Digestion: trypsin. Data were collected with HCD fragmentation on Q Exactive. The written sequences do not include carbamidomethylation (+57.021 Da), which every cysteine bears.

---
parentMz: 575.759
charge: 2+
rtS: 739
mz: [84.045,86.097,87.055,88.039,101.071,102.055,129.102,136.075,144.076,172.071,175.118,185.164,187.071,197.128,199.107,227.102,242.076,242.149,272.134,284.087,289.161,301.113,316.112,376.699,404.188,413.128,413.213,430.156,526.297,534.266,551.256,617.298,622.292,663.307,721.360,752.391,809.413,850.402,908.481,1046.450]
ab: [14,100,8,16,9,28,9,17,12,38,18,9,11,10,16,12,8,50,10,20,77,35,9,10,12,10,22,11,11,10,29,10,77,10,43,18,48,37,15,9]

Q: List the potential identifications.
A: NGEEVAFDNR
ID confidence: high

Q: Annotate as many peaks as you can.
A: y1 at 175.118, y2 at 289.161, y3 at 404.188, y4 at 551.256, y5 at 622.292, y6 at 721.360, y7 at 850.402, b2 at 172.071, b3 at 301.113, b4 at 430.156, y2-NH3 at 272.134, b3-NH3 at 284.087, b4-NH3 at 413.128, a1 at 87.055, a2 at 144.076, int. GE at 187.071, int. GEE at 316.112, immonium E-H2O at 84.045, immonium D at 88.039, immonium E at 102.055
Another precursor seems to contribute: AGLVGPELHEK, charge 2, m/z 575.32; its peaks: b3 at 242.149, y3 at 413.213, y4 at 526.297, y6 at 752.391, y7 at 809.413, y8 at 908.481